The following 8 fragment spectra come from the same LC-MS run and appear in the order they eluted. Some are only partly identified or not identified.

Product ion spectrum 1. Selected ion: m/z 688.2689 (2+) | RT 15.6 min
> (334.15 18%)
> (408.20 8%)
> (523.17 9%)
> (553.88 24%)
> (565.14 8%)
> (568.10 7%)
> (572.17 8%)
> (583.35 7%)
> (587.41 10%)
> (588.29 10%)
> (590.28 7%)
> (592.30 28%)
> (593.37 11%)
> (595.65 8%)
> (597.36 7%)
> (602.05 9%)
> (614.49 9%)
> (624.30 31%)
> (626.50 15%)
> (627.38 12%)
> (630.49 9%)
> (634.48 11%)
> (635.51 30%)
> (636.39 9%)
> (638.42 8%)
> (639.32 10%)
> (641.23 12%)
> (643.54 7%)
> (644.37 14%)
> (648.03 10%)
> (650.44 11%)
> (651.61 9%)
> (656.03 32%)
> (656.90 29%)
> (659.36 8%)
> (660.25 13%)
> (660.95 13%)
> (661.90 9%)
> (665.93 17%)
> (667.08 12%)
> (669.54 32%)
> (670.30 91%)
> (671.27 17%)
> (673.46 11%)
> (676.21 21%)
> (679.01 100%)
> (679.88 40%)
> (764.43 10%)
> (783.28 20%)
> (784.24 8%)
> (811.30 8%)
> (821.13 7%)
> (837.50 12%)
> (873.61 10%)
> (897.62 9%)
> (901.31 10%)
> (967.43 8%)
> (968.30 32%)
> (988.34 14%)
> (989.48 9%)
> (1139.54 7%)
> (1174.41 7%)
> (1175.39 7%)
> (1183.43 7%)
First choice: C(cam)DEC(cam)GKAFSQSS - 70%; alternatively C(cam)DEC(cam)GKSFAQSS - 25%
Different peptides fit this precursor.
Peak assignments for the first candidate: 408.20: y4+, 565.14: b4+, 679.01: prec-H2O++, 811.30: y8+, 821.13: b7+, 968.30: b8+, 1183.43: b10+

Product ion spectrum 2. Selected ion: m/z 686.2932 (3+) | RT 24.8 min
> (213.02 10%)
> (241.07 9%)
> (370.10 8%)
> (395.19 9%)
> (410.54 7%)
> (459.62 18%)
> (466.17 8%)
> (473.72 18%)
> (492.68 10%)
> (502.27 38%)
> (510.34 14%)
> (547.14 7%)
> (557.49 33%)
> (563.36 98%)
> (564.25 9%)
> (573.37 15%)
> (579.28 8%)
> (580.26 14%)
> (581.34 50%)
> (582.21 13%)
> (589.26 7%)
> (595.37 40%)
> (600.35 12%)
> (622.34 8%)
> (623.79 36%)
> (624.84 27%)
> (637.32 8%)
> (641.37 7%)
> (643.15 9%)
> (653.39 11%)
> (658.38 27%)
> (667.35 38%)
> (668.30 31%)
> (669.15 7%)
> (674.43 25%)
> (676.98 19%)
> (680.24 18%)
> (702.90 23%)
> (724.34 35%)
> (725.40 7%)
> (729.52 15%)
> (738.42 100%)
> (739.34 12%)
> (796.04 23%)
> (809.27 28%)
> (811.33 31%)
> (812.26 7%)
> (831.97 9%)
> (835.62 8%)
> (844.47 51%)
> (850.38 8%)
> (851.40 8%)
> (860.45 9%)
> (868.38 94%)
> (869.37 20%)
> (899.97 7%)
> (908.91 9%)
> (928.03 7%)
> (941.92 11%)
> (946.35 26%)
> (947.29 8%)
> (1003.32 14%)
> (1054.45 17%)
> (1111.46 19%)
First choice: C(pyrocam)PEPDARHGWGSGSNAGYR - 75%
Peak assignments: 213.02: a2+, 241.07: b2+, 370.10: b3+, 395.19: y3+, 466.17: y4+, 473.72: b8++, 502.27: b9++, 547.14: y11-H2O++, 563.36: y16+++, 580.26: y5+, 595.37: b10++, 623.79: b11++, 658.38: b12-H2O++, 667.35: y6+ or b12++, 680.24: prec-H2O+++, 702.90: y13++, 724.34: y7+, 725.40: y7+ M+1, 738.42: y14++, 796.04: y15++, 809.27: b7+, 811.33: y8+, 812.26: y8+ M+1, 831.97: b16++, 844.47: y16++, 850.38: y9-H2O+, 860.45: b17++, 868.38: y9+, 869.37: y9+ M+1, 899.97: y17-H2O++, 908.91: y17++, 941.92: b18++, 946.35: b8+, 947.29: b8+ M+1, 1003.32: b9+, 1054.45: y10+, 1111.46: y11+

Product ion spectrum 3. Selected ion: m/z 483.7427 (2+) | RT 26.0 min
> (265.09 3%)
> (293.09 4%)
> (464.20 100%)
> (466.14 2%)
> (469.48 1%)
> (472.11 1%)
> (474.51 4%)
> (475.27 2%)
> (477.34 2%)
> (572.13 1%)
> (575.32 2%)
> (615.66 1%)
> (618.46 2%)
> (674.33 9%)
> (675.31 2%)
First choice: YEVDIEAK - 80%
Peak assignments: 265.09: a2+, 293.09: b2+, 674.33: y6+, 675.31: y6+ M+1

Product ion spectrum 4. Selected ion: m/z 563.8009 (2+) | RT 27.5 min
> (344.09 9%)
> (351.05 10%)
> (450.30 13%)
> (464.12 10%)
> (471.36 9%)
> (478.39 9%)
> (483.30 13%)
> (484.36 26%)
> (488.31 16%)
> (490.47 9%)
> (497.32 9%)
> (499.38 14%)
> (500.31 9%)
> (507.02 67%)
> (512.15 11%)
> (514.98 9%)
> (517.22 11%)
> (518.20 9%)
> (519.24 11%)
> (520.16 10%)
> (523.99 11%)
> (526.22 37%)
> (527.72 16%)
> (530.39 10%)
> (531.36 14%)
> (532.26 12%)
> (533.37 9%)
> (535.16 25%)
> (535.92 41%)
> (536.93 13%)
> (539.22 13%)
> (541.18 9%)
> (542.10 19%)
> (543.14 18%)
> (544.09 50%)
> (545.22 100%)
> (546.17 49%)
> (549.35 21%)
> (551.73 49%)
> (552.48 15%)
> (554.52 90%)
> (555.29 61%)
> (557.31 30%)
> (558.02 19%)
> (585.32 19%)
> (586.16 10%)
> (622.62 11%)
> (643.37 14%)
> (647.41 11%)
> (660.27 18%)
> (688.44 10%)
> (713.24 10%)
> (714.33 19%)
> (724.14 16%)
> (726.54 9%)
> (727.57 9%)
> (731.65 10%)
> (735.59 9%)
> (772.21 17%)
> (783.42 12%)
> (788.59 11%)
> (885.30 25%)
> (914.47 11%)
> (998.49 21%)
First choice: KLIEVAEMHG - 99%
Calculated monoisotopic mass: 1125.5852 Da
Precursor mass error: +1.8 ppm
Share of listed intensity explained: 23%
Peak assignments: 344.09: y3+, 484.36: b4+, 526.22: b9++, 544.09: y5+, 554.52: prec-H2O++, 772.21: y7+, 783.42: b7+, 885.30: y8+, 914.47: b8+, 998.49: y9+

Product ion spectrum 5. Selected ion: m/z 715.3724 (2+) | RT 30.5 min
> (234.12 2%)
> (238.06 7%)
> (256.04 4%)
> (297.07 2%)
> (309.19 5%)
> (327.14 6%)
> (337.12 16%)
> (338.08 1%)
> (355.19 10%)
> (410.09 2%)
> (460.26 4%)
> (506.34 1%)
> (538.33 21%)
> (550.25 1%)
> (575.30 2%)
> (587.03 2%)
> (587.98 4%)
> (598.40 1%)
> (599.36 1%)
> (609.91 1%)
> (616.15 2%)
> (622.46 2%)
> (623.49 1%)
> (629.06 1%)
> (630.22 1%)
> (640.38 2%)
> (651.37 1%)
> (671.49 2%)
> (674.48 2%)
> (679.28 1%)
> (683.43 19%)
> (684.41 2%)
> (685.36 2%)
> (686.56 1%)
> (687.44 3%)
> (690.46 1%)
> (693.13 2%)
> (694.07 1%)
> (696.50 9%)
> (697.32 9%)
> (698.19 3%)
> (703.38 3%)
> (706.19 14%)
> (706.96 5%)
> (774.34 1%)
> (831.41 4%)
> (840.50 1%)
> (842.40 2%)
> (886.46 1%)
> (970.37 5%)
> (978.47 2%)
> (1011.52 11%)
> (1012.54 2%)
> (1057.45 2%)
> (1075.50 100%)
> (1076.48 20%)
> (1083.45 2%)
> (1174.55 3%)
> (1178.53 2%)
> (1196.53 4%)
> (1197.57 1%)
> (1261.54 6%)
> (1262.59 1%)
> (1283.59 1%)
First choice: PASVPM(ox)GAQDLISK - 99%
Calculated monoisotopic mass: 1428.7283 Da
Precursor mass error: +1.4 ppm
Share of listed intensity explained: 68%
Peak assignments: 234.12: y2+, 238.06: b3-H2O+, 256.04: b3+, 327.14: a4+, 337.12: b4-H2O+, 355.19: b4+, 460.26: y4+, 538.33: y10++, 575.30: y5+, 587.98: y11++, 622.46: y12-H2O++, 703.38: y6+, 706.19: prec-H2O++, 831.41: y8+, 970.37: b10+, 1075.50: y10+, 1076.48: y10+ M+1, 1083.45: b11+, 1174.55: y11+, 1196.53: b12+, 1197.57: b12+ M+1, 1261.54: y12+, 1262.59: y12+ M+1, 1283.59: b13+

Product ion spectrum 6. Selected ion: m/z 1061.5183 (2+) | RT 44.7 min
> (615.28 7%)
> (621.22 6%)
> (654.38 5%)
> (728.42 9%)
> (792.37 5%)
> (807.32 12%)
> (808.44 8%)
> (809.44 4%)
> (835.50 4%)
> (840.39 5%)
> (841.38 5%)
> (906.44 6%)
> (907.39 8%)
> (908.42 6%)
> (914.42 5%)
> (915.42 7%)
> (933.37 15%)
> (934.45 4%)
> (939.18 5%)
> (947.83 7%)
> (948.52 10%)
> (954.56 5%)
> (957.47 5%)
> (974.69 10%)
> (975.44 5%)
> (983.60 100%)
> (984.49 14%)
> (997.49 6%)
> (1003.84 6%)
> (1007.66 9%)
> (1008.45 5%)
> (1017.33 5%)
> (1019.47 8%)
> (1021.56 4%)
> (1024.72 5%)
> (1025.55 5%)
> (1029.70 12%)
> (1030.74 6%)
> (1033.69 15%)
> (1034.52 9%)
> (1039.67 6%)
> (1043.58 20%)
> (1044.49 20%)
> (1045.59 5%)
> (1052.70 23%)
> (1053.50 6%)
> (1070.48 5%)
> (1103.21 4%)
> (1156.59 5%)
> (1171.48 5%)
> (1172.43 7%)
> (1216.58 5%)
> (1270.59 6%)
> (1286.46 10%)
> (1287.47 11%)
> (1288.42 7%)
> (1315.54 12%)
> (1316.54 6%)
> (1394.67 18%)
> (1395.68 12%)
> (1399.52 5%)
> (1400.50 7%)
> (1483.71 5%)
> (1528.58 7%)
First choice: GVPLNLQIDTYDC(cam)GLGTER isolated at M+1 - 80%; alternatively DVMLETYNHLVSVGC(cam)SGIK - 5%
Peak assignments for the first candidate: 615.28: y6-NH3+, 792.37: y7+, 807.32: a8+, 835.50: b8+, 907.39: y8+, 908.42: y8+ M+1, 933.37: b9-NH3+, 1033.69: b10-H2O+, 1070.48: y9+, 1171.48: y10+, 1286.46: y11+, 1399.52: y12+, 1528.58: b14-H2O+

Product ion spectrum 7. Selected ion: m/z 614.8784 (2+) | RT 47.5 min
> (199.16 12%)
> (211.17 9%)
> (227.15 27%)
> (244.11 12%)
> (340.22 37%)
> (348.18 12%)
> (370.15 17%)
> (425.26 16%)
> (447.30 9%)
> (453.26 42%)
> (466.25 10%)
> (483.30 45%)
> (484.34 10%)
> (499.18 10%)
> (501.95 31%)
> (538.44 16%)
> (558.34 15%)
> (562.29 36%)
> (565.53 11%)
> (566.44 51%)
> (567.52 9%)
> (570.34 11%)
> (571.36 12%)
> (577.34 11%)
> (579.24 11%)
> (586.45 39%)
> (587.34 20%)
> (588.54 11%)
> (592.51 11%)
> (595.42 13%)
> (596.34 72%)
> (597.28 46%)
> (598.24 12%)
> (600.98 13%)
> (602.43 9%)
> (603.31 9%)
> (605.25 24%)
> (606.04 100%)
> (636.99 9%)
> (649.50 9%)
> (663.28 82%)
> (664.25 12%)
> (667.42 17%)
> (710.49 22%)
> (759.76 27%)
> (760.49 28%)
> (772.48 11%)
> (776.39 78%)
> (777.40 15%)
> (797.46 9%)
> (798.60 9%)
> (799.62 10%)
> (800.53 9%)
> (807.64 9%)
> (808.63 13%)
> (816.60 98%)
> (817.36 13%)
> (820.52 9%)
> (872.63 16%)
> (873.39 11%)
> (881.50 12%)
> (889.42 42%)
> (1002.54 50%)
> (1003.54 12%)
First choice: LLLLLTDVNSK - 99%
Calculated monoisotopic mass: 1227.7438 Da
Precursor mass error: -1.3 ppm
Share of listed intensity explained: 50%
Peak assignments: 199.16: a2+, 227.15: b2+, 340.22: b3+, 348.18: y3+, 425.26: a4+, 447.30: y4+, 453.26: b4+, 501.95: y9++, 538.44: a5+, 558.34: y10++, 562.29: y5+, 566.44: b5+, 567.52: b5+ M+1, 606.04: prec-H2O++, 649.50: b6-H2O+, 663.28: y6+, 664.25: y6+ M+1, 667.42: b6+, 776.39: y7+, 777.40: y7+ M+1, 881.50: b8+, 889.42: y8+, 1002.54: y9+, 1003.54: y9+ M+1

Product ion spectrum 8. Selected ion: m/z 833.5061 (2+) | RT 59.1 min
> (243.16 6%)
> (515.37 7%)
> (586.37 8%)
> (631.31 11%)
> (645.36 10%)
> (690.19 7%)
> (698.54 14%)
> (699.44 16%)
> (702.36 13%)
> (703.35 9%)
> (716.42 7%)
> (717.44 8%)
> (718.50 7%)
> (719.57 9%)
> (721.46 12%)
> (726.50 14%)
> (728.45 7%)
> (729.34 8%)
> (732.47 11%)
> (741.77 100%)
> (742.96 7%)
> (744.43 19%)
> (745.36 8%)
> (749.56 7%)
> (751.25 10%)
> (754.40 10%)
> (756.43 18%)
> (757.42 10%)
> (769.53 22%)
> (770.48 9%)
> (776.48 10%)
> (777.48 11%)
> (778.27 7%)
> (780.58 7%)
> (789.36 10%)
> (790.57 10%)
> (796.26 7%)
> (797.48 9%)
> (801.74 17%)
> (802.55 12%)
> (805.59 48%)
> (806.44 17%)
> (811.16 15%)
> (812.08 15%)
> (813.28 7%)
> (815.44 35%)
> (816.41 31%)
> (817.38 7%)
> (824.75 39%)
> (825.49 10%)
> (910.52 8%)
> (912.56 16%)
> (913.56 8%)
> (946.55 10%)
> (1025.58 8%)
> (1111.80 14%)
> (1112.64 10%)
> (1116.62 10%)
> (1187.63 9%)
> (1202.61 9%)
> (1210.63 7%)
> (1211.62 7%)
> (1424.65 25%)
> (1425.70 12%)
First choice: ITGALGQLGVGLANLLR - 99%
Calculated monoisotopic mass: 1664.9937 Da
Precursor mass error: +2.3 ppm
Share of listed intensity explained: 19%
Peak assignments: 515.37: y4+, 586.37: y5+, 699.44: y6+, 726.50: y15++ or a8+, 754.40: b8+, 756.43: y7+, 757.42: y7+ M+1, 824.75: prec-H2O++, 910.52: b10+, 912.56: y9+, 913.56: y9+ M+1, 1025.58: y10+, 1210.63: y12+

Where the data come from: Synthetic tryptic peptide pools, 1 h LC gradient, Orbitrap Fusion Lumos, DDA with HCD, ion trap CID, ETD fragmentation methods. Sample conditions: run type: standard; material: synthetic tryptic peptide pool. Method used for fragmentation: CID. Fragment m/z values are accurate only to about 0.5. Source: synthetic peptides.